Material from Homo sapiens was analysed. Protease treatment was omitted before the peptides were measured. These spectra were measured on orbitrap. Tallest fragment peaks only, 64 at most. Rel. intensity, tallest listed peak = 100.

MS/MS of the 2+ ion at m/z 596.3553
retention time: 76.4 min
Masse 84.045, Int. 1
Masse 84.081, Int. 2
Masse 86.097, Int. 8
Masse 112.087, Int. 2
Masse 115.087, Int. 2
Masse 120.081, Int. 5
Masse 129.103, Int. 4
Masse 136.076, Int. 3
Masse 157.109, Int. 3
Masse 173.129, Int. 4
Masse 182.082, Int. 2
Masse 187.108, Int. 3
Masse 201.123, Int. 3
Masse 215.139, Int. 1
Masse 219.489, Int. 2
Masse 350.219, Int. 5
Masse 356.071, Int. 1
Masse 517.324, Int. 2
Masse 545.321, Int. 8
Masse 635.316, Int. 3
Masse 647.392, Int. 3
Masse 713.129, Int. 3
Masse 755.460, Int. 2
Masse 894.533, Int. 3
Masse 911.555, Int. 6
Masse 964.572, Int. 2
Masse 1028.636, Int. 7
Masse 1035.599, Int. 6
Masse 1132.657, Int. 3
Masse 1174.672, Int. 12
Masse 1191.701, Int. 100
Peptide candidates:
  RAFGIPIRVY, almost certain
Modifications: none
Formula: C57H90N16O12
Theoretical neutral mass: 1190.6924 Da
Explained intensity: 72%
Backbone bonds with an ion: 6 of 9
Species: Homo sapiens
Observed mass: 1190.696 Da
Peak annotations:
| m/z | ion |
|---|---|
| 1191.701 | prec+ |
| 86.097 | Imm-L/I |
| 545.321 | b5+ |
| 1035.599 | y9+ |
| 911.555 | b8+ |
| 120.081 | Imm-F |
| 136.076 | Imm-Y |
| 894.533 | b8-NH3+ |
| 647.392 | y5+ |
| 964.572 | y8+ |
| 112.087 | Imm-R-NH3 |
| 755.460 | b7+ |
| 182.082 | y1+ |
| 517.324 | a5+ |